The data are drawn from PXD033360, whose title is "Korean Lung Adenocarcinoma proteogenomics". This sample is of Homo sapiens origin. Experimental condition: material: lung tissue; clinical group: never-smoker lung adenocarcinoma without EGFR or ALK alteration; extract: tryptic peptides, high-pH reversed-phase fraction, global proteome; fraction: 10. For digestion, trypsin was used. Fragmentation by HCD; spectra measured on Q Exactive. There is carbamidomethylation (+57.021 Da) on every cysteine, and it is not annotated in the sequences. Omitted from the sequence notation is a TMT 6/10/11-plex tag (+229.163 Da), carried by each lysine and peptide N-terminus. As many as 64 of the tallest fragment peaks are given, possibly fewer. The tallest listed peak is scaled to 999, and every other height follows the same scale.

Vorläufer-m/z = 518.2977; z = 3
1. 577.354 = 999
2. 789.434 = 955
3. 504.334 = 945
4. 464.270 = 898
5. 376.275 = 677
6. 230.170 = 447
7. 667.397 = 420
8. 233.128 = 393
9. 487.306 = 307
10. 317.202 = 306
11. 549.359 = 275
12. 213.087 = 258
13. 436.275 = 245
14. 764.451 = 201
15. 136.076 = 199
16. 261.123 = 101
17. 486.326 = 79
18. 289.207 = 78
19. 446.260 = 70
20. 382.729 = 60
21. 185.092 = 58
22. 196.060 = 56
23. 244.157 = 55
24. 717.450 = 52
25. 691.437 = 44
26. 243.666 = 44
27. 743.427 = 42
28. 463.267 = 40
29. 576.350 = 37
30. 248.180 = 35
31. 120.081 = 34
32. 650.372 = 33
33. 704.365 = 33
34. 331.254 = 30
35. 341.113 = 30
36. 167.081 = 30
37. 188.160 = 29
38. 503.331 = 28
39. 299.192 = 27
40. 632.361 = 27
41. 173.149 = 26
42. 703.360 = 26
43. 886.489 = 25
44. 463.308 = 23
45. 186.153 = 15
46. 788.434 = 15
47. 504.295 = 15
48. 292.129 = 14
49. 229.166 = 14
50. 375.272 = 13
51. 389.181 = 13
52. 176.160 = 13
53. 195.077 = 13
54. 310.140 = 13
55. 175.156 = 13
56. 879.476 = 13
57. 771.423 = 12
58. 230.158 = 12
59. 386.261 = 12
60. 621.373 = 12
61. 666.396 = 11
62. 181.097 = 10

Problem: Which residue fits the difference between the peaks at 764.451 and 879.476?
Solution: Observed 115.025, residue mass 115.027, matched to aspartate (D).

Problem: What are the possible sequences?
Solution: SFLPDPYQK, probability 99%

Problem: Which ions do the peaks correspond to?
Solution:
* 577.354 = b3
* 789.434 = b5
* 504.334 = y2
* 464.270 = b2
* 376.275 = y1
* 230.170 = cleaved tag
* 667.397 = y3
* 233.128 = internal PY-CO
* 487.306 = y2-NH3
* 317.202 = b1
* 549.359 = a3
* 213.087 = internal PD
* 436.275 = a2
* 764.451 = y4
* 136.076 = imm. Y
* 261.123 = internal PY
* 486.326 = y2-H2O
* 289.207 = a1
* 446.260 = b2-H2O
* 382.729 = y4++
* 185.092 = internal PD-CO
* 244.157 = y2-NH3++
* 120.081 = imm. F
* 650.372 = y3-NH3
* 886.489 = b6
* 292.129 = internal YQ
* 389.181 = internal PYQ
* 310.140 = internal PDP
* 879.476 = y5
* 771.423 = b5-H2O

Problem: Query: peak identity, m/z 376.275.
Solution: m/z 376.275 is assigned as y1, that is, the last residue (K), charge 1+.

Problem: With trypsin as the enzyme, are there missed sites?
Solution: No, none.

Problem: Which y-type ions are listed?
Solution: y1, y2, y3, y4 and y5.